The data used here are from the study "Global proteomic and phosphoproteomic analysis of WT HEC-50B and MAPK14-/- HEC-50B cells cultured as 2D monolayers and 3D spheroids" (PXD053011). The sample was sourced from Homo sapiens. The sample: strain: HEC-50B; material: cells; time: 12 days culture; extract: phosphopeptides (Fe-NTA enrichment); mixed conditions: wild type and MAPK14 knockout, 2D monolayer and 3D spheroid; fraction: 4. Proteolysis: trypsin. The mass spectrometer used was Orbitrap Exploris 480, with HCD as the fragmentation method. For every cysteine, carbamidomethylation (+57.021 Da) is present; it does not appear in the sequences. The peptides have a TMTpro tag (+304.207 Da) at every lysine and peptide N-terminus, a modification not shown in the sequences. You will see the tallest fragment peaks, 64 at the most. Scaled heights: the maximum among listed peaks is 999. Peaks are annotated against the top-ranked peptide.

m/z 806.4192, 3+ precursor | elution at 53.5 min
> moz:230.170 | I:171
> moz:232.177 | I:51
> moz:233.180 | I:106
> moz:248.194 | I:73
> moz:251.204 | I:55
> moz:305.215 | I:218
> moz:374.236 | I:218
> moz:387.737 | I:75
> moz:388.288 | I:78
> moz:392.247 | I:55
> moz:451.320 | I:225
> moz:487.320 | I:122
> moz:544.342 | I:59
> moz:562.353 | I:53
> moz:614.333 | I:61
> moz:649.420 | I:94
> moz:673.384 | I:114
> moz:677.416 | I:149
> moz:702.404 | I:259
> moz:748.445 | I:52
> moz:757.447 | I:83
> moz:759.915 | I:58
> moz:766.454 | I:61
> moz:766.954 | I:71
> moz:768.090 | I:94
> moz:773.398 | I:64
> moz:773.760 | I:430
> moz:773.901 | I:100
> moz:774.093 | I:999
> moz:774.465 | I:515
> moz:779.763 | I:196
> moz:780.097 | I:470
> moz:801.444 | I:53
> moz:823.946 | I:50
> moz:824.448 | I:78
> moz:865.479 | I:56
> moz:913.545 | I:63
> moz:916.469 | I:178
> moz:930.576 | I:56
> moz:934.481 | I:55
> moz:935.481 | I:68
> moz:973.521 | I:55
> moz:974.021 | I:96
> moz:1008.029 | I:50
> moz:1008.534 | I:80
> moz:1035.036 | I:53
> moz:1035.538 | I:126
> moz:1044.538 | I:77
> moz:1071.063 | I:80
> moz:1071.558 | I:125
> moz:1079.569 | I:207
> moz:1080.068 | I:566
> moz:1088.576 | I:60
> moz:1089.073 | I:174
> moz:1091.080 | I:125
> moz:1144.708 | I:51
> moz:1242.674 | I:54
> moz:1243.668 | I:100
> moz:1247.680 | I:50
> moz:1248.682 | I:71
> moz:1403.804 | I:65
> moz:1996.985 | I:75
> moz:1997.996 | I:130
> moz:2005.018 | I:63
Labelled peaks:
ion	m/z
y1 +K	451.32
y3 +PE	677.42
y4 +P	774.47
y4^2+	387.74
y5 +R	930.58
y7 +TL	1144.71
y9 +QM	1403.80
y9^2+	702.40
y10^2+ +D	759.92
y11^2+ +Q	823.95
y14^2+ +LGE	973.52
y2-H2O	562.35
y4-NH3	757.45
y5-NH3	913.55
b2-H3PO4	487.32
b3-H3PO4	544.34
b4-H3PO4	673.38
b5-H3PO4	801.44
b6-H3PO4	916.47
b7-H3PO4	1044.54
b11-H3PO4^2+	773.40
precursor-H3PO4^3+	773.76
cleaved tag	305.22
b11-H3PO4^2+ isotope	773.90
precursor-H3PO4^3+ isotope	774.09
y11^2+ isotope	824.45
y14^2+ isotope	974.02
Putative peptide: S[Phospho]LGEQDQMTLRPPEK (almost certain, 99%)
PTMs: phosphorylation on S1
Chemical formula: C88[13C]14H172N23[15N]4O35PS
Theoretical neutral mass: 2416.2319 Da
Mass error: +1.6 ppm
Bond coverage: 9 of 14
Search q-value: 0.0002
Source protein: Nestin (NES, P48681)
Residues: 768-782
Species: Homo sapiens
Order not shown by the fragments: L2-E4, Q7-M8, T9-L10, P13-E14